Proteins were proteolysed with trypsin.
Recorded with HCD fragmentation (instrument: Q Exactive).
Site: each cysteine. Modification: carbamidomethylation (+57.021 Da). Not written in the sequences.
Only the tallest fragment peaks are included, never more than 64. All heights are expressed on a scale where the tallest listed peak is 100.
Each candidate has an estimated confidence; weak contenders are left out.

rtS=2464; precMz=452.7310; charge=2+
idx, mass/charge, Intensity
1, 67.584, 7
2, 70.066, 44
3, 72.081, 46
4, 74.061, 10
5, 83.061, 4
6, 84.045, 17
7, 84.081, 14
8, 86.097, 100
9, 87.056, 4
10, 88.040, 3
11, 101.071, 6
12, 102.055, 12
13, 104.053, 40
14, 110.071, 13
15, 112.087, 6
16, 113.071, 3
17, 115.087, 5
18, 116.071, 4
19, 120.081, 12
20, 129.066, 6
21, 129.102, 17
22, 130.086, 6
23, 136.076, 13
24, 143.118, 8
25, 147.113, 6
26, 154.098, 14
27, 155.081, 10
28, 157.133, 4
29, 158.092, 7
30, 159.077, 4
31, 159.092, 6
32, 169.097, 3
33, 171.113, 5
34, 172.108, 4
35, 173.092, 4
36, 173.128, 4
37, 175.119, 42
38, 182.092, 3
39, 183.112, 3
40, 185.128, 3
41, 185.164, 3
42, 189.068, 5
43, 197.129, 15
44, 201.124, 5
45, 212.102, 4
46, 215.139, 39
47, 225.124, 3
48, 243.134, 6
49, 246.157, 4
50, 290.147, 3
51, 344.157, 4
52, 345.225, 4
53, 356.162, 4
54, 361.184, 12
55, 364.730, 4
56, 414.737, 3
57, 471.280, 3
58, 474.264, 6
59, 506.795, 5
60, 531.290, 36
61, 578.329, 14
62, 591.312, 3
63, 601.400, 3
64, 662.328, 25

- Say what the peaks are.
  175.119 → y1
290.147 → y2
361.184 → y3
474.264 → y4
531.290 → y5
662.328 → y6
243.134 → b2
158.092 → y1-NH3
344.157 → y3-NH3
225.124 → b2-H2O
356.162 → b3-H2O
102.055 → a1
215.139 → a2
143.118 → internal-GL-CO
157.133 → internal-LA-CO
171.113 → internal-GL
185.128 → internal-LA
189.068 → internal-MG
84.045 → Imm-E-H2O
86.097 → Imm-L/I
88.040 → Imm-D
104.053 → Imm-M
112.087 → Imm-R-NH3

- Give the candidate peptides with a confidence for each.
  EIMGLADR
Confidence: 99%

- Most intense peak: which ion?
  The peak at m/z 86.097 comes from Imm-L/I, that is, the immonium ion of leucine or isoleucine.

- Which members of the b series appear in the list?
  b2.

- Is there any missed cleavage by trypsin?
  Zero.